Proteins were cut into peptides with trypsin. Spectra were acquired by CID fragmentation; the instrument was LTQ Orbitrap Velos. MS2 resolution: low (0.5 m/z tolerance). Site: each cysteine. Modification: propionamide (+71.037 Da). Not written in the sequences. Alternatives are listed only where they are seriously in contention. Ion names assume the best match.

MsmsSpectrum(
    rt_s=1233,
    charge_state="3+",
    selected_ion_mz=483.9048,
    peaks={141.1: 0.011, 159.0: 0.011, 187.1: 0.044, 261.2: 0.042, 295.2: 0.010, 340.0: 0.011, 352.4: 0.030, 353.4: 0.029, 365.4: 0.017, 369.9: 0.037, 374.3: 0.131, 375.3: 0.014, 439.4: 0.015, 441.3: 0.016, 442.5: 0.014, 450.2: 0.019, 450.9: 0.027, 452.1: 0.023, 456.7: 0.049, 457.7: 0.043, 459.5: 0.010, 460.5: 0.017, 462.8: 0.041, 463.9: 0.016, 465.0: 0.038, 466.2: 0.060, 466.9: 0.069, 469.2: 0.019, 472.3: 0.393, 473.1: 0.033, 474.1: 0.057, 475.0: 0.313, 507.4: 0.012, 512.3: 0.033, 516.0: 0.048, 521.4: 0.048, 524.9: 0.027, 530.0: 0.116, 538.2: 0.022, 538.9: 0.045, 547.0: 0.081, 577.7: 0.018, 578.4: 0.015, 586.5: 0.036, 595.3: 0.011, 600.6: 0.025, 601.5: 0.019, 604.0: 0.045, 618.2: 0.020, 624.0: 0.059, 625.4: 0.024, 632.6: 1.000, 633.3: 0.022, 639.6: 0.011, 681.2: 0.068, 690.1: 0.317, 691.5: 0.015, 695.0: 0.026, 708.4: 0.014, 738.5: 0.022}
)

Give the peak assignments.
y3 +GGK	261.2
y4 +L	374.3
y10(2+)	547.0
y11(2+) +N	604.0
y12(2+) +G	632.6
y13(2+) +D	690.1
b2 +AD	187.1
b10-18(2+)	530.0
y4 13C	375.3

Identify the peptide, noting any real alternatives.
ADGNESM[Oxidation]KNLLGGK
Posterior probability: 0.99
Alternatives: n/a